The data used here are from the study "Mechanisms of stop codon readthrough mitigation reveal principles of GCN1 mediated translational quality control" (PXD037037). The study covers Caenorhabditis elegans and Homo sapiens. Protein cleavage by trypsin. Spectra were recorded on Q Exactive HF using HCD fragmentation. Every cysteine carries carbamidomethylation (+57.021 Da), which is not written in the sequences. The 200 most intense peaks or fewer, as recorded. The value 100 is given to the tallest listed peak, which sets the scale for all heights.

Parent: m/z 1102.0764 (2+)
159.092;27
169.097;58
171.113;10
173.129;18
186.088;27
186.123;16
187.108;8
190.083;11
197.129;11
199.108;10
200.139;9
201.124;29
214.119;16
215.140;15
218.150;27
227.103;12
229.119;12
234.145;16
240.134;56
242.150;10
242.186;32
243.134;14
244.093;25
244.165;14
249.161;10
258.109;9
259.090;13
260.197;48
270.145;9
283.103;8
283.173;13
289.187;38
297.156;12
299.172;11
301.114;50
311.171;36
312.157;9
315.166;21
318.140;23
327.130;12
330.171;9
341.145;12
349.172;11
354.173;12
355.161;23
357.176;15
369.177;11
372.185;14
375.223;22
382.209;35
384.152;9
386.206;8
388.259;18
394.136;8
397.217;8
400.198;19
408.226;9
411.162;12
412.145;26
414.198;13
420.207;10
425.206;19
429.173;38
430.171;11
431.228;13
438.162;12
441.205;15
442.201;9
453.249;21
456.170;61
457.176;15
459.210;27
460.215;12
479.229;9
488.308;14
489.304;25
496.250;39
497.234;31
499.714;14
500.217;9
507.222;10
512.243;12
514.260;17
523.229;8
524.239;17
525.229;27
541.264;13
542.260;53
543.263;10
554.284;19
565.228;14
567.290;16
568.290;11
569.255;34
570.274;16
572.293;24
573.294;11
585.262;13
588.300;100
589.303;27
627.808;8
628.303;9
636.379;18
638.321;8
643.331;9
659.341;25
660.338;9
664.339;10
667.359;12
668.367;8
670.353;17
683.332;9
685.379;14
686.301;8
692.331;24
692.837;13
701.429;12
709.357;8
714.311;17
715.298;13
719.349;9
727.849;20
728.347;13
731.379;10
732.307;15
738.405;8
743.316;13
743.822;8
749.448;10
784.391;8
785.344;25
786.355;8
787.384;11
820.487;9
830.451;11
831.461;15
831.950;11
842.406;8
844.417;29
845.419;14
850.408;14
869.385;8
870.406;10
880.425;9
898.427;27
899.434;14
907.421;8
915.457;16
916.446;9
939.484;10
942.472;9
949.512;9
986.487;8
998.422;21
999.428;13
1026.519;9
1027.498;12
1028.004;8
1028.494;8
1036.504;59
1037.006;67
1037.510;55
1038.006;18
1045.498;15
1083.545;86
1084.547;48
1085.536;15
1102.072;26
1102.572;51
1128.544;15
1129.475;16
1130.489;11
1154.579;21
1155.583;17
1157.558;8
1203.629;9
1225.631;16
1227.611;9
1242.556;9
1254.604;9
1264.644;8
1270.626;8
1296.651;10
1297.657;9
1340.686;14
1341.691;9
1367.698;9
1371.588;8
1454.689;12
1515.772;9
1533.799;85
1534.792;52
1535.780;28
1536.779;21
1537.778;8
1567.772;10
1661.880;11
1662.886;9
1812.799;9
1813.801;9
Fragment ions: imm W (159.092) | y2-H2O (200.139) | y2-NH3 (201.124) | y2 (218.150) | internal VAA (242.150) | b3 (244.093) | internal PAT (270.145) | b4-H2O (283.103) | y3 (289.187) | internal GQL (299.172) | b4 (301.114) | y4 (388.259) | b5-H2O (411.162) | b5-NH3 (412.145) | internal DGQL (414.198) | b5 (429.173) | y5 (489.304) | a6 (514.260) | b6-NH3 (525.229) | b6 (542.260) | b6 isotope (543.263) | b11-H2O++ (554.284) | b12++ (627.808) | y6 (636.379) | b7 (670.353) | b13-H2O++ (683.332) | b13++ (692.331) | b13++ isotope (692.837) | internal PATWEE (714.311) | b14++ (727.849) | b14++ isotope (728.347) | b15++ (784.391) | y8 (820.487) | b10 (939.484) | parent++ (1102.072) | parent++ isotope (1102.572) | b12 (1254.604) | b14 (1454.689) | y14-H2O (1515.772) | y14 (1533.799) | y14 isotope (1534.792) | b15 (1567.772) | y15 (1661.880) | y15 isotope (1662.886)
Peptide call: GADGQLKPATWEEALFTVAAK, probability 0.99
Modifications: none
Precursor mass error: +2.8 ppm
Matched intensity: 26%
Bonds covered: 14 of 20
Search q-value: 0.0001
Protein match: NADH-ubiquinone oxidoreductase 75 kDa subunit, mitochondrial (nuo-5, Q9N4Y8)